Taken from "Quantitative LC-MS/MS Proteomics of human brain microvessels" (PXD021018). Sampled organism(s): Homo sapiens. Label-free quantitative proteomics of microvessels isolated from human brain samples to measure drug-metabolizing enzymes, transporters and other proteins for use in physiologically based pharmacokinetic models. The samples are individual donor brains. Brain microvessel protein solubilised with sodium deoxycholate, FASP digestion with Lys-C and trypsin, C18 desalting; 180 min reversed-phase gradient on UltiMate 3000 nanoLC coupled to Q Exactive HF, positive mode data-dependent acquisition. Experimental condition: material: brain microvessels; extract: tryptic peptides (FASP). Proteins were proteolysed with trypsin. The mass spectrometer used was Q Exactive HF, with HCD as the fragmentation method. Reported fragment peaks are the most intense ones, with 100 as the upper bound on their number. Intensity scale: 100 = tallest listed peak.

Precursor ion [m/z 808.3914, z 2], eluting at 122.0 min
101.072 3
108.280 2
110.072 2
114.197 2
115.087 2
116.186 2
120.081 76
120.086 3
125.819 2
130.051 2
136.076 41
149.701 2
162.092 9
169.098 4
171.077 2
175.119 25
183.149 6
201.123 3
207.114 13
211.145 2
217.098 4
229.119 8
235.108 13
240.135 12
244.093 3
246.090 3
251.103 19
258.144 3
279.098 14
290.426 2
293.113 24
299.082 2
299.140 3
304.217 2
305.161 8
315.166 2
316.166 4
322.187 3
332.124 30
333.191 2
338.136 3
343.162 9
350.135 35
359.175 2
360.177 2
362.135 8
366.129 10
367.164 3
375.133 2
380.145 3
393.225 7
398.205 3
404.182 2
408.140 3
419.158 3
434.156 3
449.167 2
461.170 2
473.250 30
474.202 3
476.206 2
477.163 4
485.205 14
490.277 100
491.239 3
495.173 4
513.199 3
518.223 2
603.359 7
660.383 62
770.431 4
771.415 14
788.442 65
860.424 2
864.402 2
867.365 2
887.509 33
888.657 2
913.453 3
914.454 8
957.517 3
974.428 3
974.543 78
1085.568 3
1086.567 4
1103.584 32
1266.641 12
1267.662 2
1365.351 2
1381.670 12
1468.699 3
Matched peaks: y1 +R = 175.119, y2 +F = 322.187, y3 +A = 393.225, y4 +P = 490.277, y5 +L = 603.359, y6 +G = 660.383, y7 +Q = 788.442, y8 +V = 887.509, y9 +S = 974.543, y10 +E = 1103.584, y11 +Y = 1266.641, y12 +D = 1381.670, y13 +S = 1468.699, b2 +FS = 235.108, b3 +D = 350.135, b4 +Y = 513.199, y2-17 = 305.161, y4-17 = 473.250, y7-17 = 771.415, y9-17 = 957.517, y10-18 = 1085.568, y10-17 = 1086.567, b2-18 = 217.098, b3-18 = 332.124, a2 = 207.114, a4 = 485.205, PA internal = 169.098, LP-28 internal = 183.149, LP internal = 211.145, DY-28 internal = 251.103, DY internal = 279.098, YE internal = 293.113, SVQ internal = 315.166, PAF internal = 316.166, YES-18 internal = 362.135, SDY internal = 366.129, YES internal = 380.145, DYE internal = 408.140, SDYE internal = 495.173, Imm-Q = 101.072, Imm-F = 120.081, Imm-Y = 136.076
Putative peptide: FSDYESVQGLPAFR - 99%
Modifications: none; Formula: C74H106N18O23; Error: +0.3 ppm; Share of listed intensity explained: 84%; Bonds covered: 13 of 13; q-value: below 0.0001; Peptide ends: one end was not made by the enzyme; Residues whose order the peaks leave open: none